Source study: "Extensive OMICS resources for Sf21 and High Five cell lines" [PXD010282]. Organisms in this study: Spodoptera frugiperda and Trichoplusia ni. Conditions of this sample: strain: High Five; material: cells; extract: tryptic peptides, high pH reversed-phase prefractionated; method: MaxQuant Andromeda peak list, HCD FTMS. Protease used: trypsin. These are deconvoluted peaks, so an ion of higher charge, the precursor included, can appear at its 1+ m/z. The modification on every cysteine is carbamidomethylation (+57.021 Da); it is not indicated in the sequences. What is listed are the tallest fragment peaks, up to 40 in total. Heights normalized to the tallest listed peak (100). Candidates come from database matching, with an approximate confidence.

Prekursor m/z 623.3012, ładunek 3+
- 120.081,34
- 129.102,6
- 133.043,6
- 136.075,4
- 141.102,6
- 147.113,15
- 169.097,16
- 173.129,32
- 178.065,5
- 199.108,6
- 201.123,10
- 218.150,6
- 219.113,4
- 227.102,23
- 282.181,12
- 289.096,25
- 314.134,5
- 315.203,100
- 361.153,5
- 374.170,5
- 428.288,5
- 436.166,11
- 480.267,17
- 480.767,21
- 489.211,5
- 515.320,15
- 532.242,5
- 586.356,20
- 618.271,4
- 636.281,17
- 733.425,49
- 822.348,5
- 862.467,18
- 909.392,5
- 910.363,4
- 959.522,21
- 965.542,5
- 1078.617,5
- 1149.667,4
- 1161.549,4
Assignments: 315.203 is y3 | 733.425 is y7 | 120.081 is immonium F | 173.129 is a2 | 289.096 is int. CQ | 227.102 is int. PE | 959.522 is y9 | 480.767 is y9^2+i | 586.356 is y6 | 862.467 is y8 | 636.281 is b5 | 480.267 is y9^2 | 169.097 is int. PA | 515.320 is y5 | 147.113 is y1 | 282.181 is int. IPA | 436.166 is int. CQF | 201.123 is b2 | 199.108 is int. PE-CO | 218.150 is y2 | 141.102 is int. PA-CO | 133.043 is immonium C(cam) | 129.102 is y1-H2O | 428.288 is y4 | 489.211 is b4 | 374.170 is int. PEF | 361.153 is b3 | 822.348 is b7 | 314.134 is int. SPE | 532.242 is int. PEFAS | 618.271 is b5-H2O | 219.113 is int. FA
Potential peptides:
1. SLCQFADSPEFASIPAK: 99%
Elemental formula: C83H126N20O27S
Calculated monoisotopic mass: 1866.8822 Da